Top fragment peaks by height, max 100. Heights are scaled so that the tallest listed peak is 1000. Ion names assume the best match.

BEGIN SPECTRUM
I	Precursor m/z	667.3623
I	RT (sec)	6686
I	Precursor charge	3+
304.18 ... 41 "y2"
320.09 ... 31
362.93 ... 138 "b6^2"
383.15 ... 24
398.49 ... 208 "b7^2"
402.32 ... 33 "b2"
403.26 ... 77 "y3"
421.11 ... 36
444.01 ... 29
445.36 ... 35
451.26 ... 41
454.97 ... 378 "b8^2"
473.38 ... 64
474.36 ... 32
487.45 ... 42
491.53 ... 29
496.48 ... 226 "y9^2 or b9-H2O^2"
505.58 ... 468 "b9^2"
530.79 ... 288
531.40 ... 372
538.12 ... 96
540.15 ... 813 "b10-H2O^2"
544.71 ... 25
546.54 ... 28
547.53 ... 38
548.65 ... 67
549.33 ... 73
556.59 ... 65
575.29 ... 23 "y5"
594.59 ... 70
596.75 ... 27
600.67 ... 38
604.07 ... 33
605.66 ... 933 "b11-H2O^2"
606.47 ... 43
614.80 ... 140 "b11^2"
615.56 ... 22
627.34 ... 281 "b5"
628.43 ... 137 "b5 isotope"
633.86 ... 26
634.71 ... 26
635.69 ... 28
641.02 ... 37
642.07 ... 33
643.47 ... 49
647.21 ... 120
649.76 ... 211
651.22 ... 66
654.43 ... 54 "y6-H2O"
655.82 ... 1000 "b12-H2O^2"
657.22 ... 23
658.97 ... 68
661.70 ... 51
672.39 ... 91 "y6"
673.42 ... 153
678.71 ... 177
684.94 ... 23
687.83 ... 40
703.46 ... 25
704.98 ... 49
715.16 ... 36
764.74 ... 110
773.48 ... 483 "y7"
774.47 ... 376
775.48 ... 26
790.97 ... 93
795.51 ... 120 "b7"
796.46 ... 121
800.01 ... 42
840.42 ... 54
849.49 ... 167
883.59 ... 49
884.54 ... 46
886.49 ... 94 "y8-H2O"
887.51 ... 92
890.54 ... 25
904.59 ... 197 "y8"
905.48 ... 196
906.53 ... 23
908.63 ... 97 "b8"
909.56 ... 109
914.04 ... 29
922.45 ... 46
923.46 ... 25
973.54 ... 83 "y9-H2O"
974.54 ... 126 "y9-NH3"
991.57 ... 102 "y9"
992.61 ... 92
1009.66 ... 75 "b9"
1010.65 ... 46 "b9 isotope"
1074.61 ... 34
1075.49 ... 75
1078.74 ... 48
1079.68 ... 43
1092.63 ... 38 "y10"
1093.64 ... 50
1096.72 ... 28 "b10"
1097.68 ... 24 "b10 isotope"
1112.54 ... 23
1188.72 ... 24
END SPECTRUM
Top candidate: (tmt)-ATPGAPALTSMTPTAVER - near certain
PTMs: a TMT 6/10/11-plex tag on the N-terminus
Chemical formula: C83[13C]4H147N22[15N]O28S
Share of listed intensity explained: 57%
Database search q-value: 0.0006
Taxon: Homo sapiens
Residues the ladder does not order: A1-T2, P3-A5, T14-A15, E17-R18

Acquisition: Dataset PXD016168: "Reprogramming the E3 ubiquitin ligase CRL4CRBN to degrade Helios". Organism: Homo sapiens. Sample conditions: run type: fraction series; strain: Jurkat; material: cells; health: T-cell acute lymphoblastic leukemia cell line; time: 4 hours; tmt channels: vehicle (DMSO) x3, ALV1 1 µM, ALV2 1 µM; fraction: 13. The protease used was trypsin. Run on Orbitrap Fusion Lumos, fragmented with CID. MS2 resolution: low (0.5 m/z tolerance).